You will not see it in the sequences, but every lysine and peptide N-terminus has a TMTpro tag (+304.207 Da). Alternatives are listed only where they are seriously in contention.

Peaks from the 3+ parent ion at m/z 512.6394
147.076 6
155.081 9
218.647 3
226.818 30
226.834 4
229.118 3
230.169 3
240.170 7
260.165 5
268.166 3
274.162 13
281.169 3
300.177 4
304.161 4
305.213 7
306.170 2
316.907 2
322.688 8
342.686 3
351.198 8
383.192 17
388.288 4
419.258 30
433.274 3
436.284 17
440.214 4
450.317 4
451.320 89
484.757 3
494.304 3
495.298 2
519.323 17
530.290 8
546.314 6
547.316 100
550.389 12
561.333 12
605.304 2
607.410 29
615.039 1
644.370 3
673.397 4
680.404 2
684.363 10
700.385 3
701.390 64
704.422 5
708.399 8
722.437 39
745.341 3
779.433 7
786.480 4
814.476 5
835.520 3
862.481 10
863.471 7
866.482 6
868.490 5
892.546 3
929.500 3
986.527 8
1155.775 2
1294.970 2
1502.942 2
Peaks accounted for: 547.316 -> b2; 451.320 -> y1; 419.258 -> b1; 519.323 -> a2; 530.290 -> b2-NH3; 305.213 -> intact tag; 644.370 -> b3; 892.546 -> y5; 495.298 -> y6(2+)
Interpretation: NQPDNVIK
Confidence: 0.60
Other possibilities: NQPDNIVK (0.35)
These differ by one swap of neighbours.

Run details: The protease here was trypsin. Note that the instrument was Orbitrap Fusion Lumos.